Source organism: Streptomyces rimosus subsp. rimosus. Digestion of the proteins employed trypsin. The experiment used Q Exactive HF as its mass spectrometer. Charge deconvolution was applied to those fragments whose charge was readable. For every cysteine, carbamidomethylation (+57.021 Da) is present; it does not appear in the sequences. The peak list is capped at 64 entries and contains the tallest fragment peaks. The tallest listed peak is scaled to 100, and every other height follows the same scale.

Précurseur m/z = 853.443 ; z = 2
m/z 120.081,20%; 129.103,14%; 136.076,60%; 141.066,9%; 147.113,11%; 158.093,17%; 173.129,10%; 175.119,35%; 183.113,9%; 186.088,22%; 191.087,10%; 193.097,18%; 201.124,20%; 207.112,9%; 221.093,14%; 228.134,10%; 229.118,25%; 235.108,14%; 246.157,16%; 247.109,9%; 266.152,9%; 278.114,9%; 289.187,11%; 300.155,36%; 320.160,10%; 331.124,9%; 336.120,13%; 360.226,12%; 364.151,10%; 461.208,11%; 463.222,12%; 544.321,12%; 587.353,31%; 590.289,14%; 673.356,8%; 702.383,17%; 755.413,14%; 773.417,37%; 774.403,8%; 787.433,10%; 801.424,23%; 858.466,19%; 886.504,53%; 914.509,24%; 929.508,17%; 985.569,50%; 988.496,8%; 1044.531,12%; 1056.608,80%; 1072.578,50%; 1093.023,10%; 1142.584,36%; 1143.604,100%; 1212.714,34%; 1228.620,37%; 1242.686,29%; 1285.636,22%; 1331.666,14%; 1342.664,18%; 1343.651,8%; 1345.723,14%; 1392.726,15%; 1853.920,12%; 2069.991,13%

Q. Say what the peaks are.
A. y1 at 147.11, y3 at 289.19, y4 at 360.23, y7 at 587.35, y8 at 702.38, y9 at 773.42, y10 at 886.50, y11 at 985.57, y12 at 1056.61, b2 at 221.09, b3 at 336.12, y1-H2O at 129.10, y2-NH3 at 201.12, y9-H2O at 755.41, a2 at 193.10, internal-AGV at 228.13, internal-LAD at 300.16, internal-DSAG at 331.12, imm. Y at 136.08

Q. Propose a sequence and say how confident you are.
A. GYDSAGVAVLADGGLAAAK
Confidence: firm

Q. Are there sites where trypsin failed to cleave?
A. There are none.